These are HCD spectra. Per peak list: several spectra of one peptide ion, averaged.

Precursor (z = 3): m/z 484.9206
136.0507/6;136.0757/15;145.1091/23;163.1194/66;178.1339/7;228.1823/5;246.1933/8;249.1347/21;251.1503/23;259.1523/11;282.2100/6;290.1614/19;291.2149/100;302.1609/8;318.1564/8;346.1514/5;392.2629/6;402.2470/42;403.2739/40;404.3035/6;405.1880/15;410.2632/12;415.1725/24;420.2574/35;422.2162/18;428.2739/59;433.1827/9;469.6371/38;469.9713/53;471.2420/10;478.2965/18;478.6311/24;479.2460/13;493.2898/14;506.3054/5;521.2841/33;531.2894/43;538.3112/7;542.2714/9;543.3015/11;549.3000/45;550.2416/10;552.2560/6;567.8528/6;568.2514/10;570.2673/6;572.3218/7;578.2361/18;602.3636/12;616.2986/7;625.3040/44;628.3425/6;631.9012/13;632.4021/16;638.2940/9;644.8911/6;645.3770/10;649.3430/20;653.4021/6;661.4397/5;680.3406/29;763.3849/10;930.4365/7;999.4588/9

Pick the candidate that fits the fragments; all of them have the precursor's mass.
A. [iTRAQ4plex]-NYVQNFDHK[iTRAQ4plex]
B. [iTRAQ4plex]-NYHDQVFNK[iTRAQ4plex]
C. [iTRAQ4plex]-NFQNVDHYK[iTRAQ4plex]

Choose A, [iTRAQ4plex]-NYVQNFDHK[iTRAQ4plex]. Series b and y, matched ions: 8 for A, 3 for B and 3 for C.

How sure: confident, 99%
What each peak is:
291.2149 → y1
428.2739 → y2
543.3015 → y3
259.1523 → b1
422.2162 → b2
521.2841 → b3
649.3430 → b4
763.3849 → b5
410.2632 → y2-H2O
405.1880 → b2-NH3
493.2898 → a3
479.2460 → precursor-NH3+++
136.0757 → imm(Y)
145.1091 → intact tag